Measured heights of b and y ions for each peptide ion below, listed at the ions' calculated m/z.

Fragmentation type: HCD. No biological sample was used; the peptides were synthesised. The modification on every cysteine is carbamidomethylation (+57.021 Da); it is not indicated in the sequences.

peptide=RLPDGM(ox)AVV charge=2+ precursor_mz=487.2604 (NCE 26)
-----
• 118.086=0.11 y1
• 217.155=0.10 y2
• 270.192=0.03 b2
• 288.192=0.01 y3
• 343.668=0.44 b6++
• 379.187=0.41 b7++
• 428.721=0.10 b8++
• 482.272=0.03 b4
• 539.294=0.05 b5
• 686.329=0.35 b6
• 704.328=0.01 y7
• 757.366=1.00 b7
• 856.435=0.22 b8
-----

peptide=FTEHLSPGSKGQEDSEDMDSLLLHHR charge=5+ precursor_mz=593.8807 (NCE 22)
-----
• 175.119=0.11 y1
• 249.123=0.14 b2
• 312.178=0.06 y2
• 314.658=0.05 b5++
• 358.174=0.57 b6++
• 374.534=0.04 y9+++
• 394.748=0.04 y6++
• 406.701=0.06 b7++
• 412.877=0.09 y10+++
• 438.264=0.14 y7++
• 449.237=0.13 y3
• 455.891=0.03 y11+++
• 484.902=0.07 y12+++
• 495.778=0.44 y8++
• 505.235=0.23 b14+++
• 515.225=0.09 b4
• 534.246=0.15 b15+++
• 561.298=0.35 y9++
• 562.321=0.20 y4
• 577.260=0.10 b16+++
• 618.811=1.00 y10++
• 628.309=0.11 b5
• 635.315=0.08 b12++
• 683.333=0.25 y11++
• 699.836=0.13 b13++
• 715.341=0.26 b6
• 718.668=0.11 y19+++
• 726.849=0.22 y12++
• 751.018=0.93 y20+++
• 757.350=0.27 b14++
• 780.029=0.09 y21+++
• 784.362=0.05 y13++
• 800.866=0.14 b15++
• 922.900=0.15 b17++
-----

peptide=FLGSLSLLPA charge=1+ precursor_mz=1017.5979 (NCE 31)
-----
• 187.108=0.64 y2
• 261.160=1.00 b2
• 300.192=0.15 y3
• 318.181=0.32 b3
• 405.213=0.61 b4
• 518.297=0.63 b5
• 605.329=0.52 b6
• 718.413=0.54 b7
• 831.497=0.19 b8
-----

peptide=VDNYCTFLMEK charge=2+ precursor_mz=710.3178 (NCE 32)
-----
• 147.113=0.23 y1
• 215.103=0.55 b2
• 276.155=0.27 y2
• 329.146=0.50 b3
• 407.196=0.57 y3
• 464.717=0.02 y7++
• 492.209=0.10 b4
• 520.280=0.37 y4
• 546.249=0.04 y8++
• 667.348=0.26 y5
• 768.396=0.59 y6
• 928.427=1.00 y7
• 1091.490=0.37 y8
• 1205.533=0.28 y9
• 1320.560=0.31 y10
-----

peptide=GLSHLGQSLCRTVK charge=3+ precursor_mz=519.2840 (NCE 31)
-----
• 147.113=0.27 y1
• 171.113=0.25 b2
• 246.181=0.04 y2
• 258.145=0.06 b3
• 332.184=0.02 y5++
• 347.188=0.02 b7++
• 388.726=0.04 y6++
• 390.704=0.03 b8++
• 395.204=0.12 b4
• 432.242=0.09 y7++
• 496.271=0.04 y8++
• 503.330=0.02 y4
• 508.288=0.13 b5
• 524.782=0.35 y9++
• 527.261=0.03 b10++
• 565.309=0.04 b6
• 581.324=0.58 y10++
• 605.311=0.05 b11++
• 649.854=0.37 y11++
• 655.835=0.18 b12++
• 663.361=0.28 y5
• 693.368=1.00 b7
• 693.370=1.00 y12++
• 705.370=0.16 b13++
• 776.445=0.08 y6
• 780.400=0.06 b8
• 863.477=0.14 y7
• 1048.557=0.13 y9
• 1161.641=0.09 y10
-----

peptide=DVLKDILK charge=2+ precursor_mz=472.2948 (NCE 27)
-----
• 147.113=0.63 y1
• 215.103=0.52 b2
• 260.197=0.19 y2
• 328.187=0.06 b3
• 365.247=0.39 y6++
• 373.281=0.23 y3
• 414.781=0.33 y7++
• 488.308=0.20 y4
• 571.309=0.24 b5
• 616.403=0.48 y5
• 684.393=0.32 b6
• 729.487=1.00 y6
• 797.477=0.20 b7
-----

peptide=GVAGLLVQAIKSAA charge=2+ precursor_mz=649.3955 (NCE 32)
-----
• 157.097=0.56 b2
• 161.092=0.12 y2
• 228.134=0.36 b3
• 248.124=0.10 y3
• 285.156=0.38 b4
• 376.219=1.00 y4
• 394.237=0.03 y8++
• 398.240=0.53 b5
• 489.303=0.32 y5
• 511.324=0.40 b6
• 560.340=0.38 y6
• 569.353=0.02 b12++
• 571.351=0.02 y12++
• 610.392=0.15 b7
• 688.399=0.44 y7
• 738.451=0.07 b8
• 787.467=0.73 y8
• 809.488=0.17 b9
• 900.551=0.51 y9
• 922.572=0.13 b10
• 1013.635=0.07 y10
• 1070.657=0.19 y11
• 1137.699=0.06 b12
• 1141.694=0.15 y12
-----

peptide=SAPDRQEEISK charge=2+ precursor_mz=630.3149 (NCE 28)
-----
• 147.113=0.22 y1
• 159.076=0.09 b2
• 234.145=0.61 y2
• 347.229=0.19 y3
• 445.241=0.25 y7++
• 457.204=0.07 b8++
• 476.271=0.15 y4
• 527.257=0.03 b5
• 551.280=1.00 y9++
• 557.262=0.06 b10++
• 586.799=0.08 y10++
• 784.358=0.16 b7
• 889.474=0.05 y7
• 913.401=0.51 b8
• 1026.485=0.61 b9
• 1101.553=0.14 y9
• 1113.517=0.28 b10
-----

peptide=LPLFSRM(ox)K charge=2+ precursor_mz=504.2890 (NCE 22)
-----
• 147.113=0.01 y1
• 211.144=0.14 b2
• 294.148=0.01 y2
• 324.228=0.07 b3
• 399.221=0.12 y6++
• 431.236=0.01 b7++
• 447.747=1.00 y7++
• 471.297=0.04 b4
• 537.281=0.10 y4
• 684.350=0.17 y5
• 797.434=0.23 y6
• 861.465=0.01 b7
• 894.487=0.07 y7
-----

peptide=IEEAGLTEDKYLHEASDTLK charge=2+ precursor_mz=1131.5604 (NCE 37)
-----
• 147.113=0.29 y1
• 243.134=1.00 b2
• 260.197=0.23 y2
• 361.245=0.22 y3
• 372.177=0.46 b3
• 443.214=0.09 b4
• 476.271=0.10 y4
• 500.235=0.21 b5
• 563.304=0.23 y5
• 634.341=0.27 y6
• 763.383=0.28 y7
• 900.442=0.57 y8
• 1013.526=0.25 y9
• 1176.589=0.22 y10
• 1249.595=0.09 b11
• 1304.684=0.13 y11
• 1419.711=0.13 y12
• 1548.754=0.11 y13
• 1649.802=0.11 y14
-----

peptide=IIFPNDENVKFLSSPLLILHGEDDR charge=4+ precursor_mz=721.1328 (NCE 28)
-----
• 175.119=0.08 y1
• 227.175=0.69 b2
• 290.146=0.30 y2
• 364.652=0.09 y6++
• 374.244=0.08 b3
• 405.173=0.01 y3
• 421.194=0.06 y7++
• 426.566=0.01 y11+++
• 477.736=0.04 y8++
• 534.215=0.01 y4
• 534.278=0.02 y9++
• 591.237=0.21 y5
• 614.004=0.01 y16+++
• 639.346=0.12 y11++
• 682.862=0.04 y12++
• 685.041=0.01 y18+++
• 726.378=0.09 y13++
• 728.055=0.02 y19+++
• 728.296=0.27 y6
• 766.397=0.02 y20+++
• 782.920=0.08 y14++
• 804.412=0.10 y21+++
• 829.409=0.01 b7
• 836.763=1.00 y22+++
• 841.380=0.18 y7
• 851.446=0.05 b15++
• 856.454=0.11 y15++
• 885.785=0.89 y23+++
• 907.988=0.04 b16++
• 920.502=0.07 y16++
• 923.480=0.03 y24+++
• 954.464=0.10 y8
• 964.530=0.02 b17++
• 970.036=0.02 y17++
• 1027.057=0.01 y18++
• 1042.520=0.01 b9
• 1067.548=0.04 y9
• 1149.092=0.01 y20++
• 1180.632=0.01 y10
• 1206.114=0.02 y21++
• 1254.640=0.01 y22++
• 1277.685=0.04 y11
• 1364.717=0.01 y12
• 1451.749=0.01 y13
-----

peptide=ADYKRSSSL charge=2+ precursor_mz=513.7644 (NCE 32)
-----
• 132.102=0.08 y1
• 187.071=0.10 b2
• 219.134=0.09 y2
• 317.669=0.01 b5++
• 339.201=0.04 y6++
• 350.135=0.01 b3
• 361.185=0.01 b6++
• 404.701=0.03 b7++
• 420.732=1.00 y7++
• 448.217=0.07 b8++
• 478.246=0.28 y8++
• 549.299=0.22 y5
• 634.331=0.03 b5
• 677.394=0.29 y6
• 721.363=0.02 b6
• 808.395=0.04 b7
• 840.457=0.26 y7
• 895.427=0.03 b8
• 955.484=0.07 y8
-----

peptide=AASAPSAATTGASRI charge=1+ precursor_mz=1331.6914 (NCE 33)
-----
• 288.203=0.14 y2
• 301.151=0.22 b4
• 375.235=0.19 y3
• 398.203=0.25 b5
• 485.235=0.21 b6
• 503.294=0.40 y5
• 556.273=0.27 b7
• 604.341=0.33 y6
• 627.310=0.21 b8
• 705.389=0.14 y7
• 728.357=0.20 b9
• 776.426=0.26 y8
• 847.463=0.21 y9
• 886.427=0.15 b11
• 1031.548=0.56 y11
• 1102.585=0.21 y12
• 1200.597=1.00 b14
-----